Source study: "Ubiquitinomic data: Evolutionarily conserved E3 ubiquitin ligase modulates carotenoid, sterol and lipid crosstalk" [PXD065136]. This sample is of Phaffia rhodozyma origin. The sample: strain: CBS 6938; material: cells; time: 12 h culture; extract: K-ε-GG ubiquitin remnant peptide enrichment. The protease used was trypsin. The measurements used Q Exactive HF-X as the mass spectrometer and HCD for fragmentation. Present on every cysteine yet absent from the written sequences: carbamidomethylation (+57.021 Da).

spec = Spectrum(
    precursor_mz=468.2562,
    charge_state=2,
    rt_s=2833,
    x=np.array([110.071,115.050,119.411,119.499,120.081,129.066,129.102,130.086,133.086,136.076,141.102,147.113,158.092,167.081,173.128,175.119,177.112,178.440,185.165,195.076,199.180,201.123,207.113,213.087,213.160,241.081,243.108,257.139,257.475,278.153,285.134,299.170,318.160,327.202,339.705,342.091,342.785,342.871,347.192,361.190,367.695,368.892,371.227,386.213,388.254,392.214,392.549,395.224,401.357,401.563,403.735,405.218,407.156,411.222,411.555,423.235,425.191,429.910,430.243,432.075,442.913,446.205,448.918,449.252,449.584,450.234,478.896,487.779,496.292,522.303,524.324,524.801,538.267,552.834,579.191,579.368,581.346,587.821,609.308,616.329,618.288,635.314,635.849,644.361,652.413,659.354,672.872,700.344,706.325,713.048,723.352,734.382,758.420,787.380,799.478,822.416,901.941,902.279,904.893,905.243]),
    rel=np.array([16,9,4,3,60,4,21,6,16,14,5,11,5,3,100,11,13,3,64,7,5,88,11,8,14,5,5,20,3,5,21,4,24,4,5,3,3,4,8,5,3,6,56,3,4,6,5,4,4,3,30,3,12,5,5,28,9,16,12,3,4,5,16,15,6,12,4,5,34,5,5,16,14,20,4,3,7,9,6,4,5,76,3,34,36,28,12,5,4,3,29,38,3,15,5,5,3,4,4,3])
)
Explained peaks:
185.165 a2+
723.352 y6+
659.354 y6-CH4SO+
129.102 y1-H2O+
538.267 y4+
213.160 b2+
147.113 y1+
425.191 y3+
130.086 y1-NH3+
609.308 y5+
361.190 y3-CH4SO+
822.416 y7+
278.153 y2+
706.325 y6-NH3+
327.202 b3+
758.420 y7-CH4SO+
Match: LVNALM[Oxidation]MK
Confidence: 0.85
Could also be: none found
Calculated monoisotopic mass: 934.4980 Da; Error: -0.2 ppm; Intensity explained: 17%; Backbone bonds with an ion: 7 of 7; From protein: 40s ribosomal protein s5-1 (A0A0F7SQ88); Location: 76-83; Neutral mass: 934.498 Da